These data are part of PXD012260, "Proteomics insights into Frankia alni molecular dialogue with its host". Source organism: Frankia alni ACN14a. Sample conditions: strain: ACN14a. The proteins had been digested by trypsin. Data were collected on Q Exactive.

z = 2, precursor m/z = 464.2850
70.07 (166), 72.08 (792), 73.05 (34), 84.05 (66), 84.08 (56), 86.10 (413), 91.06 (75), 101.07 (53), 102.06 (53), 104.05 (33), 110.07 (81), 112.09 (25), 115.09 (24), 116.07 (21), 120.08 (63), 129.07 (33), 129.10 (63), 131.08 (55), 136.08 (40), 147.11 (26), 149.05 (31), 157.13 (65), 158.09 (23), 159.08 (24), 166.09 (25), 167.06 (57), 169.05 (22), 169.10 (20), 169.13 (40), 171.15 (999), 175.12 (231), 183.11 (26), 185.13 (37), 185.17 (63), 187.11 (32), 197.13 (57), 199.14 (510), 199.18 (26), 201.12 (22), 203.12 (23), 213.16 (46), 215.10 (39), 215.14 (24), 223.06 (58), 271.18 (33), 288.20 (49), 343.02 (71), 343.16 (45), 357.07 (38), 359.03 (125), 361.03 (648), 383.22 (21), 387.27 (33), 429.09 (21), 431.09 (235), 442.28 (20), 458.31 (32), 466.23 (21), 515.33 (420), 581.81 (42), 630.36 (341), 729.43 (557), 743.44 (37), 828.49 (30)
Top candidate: VVVDGAVIR, high, 99%
Calculated monoisotopic mass: 926.5549 Da; Precursor error: +0.6 ppm; Bond coverage: 8 of 8; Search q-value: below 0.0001; Protein's organism: Frankia alni
Annotation:
70.07 166 ?
72.08 792 imm V
73.05 34 ?
84.05 66 ?
84.08 56 ?
86.10 413 imm L/I
91.06 75 ?
101.07 53 GA-CO internal
102.06 53 ?
104.05 33 ?
110.07 81 ?
112.09 25 imm R-NH3
115.09 24 ?
116.07 21 ?
120.08 63 ?
129.07 33 GA internal
129.10 63 ?
131.08 55 ?
136.08 40 ?
147.11 26 ?
149.05 31 ?
157.13 65 ?
158.09 23 y1-NH3
159.08 24 ?
166.09 25 ?
167.06 57 ?
169.05 22 ?
169.10 20 ?
169.13 40 ?
171.15 999 a2
175.12 231 y1
183.11 26 ?
185.13 37 ?
185.17 63 VI-CO internal
187.11 32 VD-CO internal
197.13 57 ?
199.14 510 b2
199.18 26 ?
201.12 22 ?
203.12 23 ?
213.16 46 VI internal
215.10 39 VD internal
215.14 24 ?
223.06 58 ?
271.18 33 y2-NH3
288.20 49 y2
343.02 71 ?
343.16 45 VDGA internal
357.07 38 ?
359.03 125 ?
361.03 648 ?
383.22 21 ?
387.27 33 y3
429.09 21 ?
431.09 235 ?
442.28 20 ?
458.31 32 y4
466.23 21 ?
515.33 420 y5
581.81 42 ?
630.36 341 y6
729.43 557 y7
743.44 37 ?
828.49 30 y8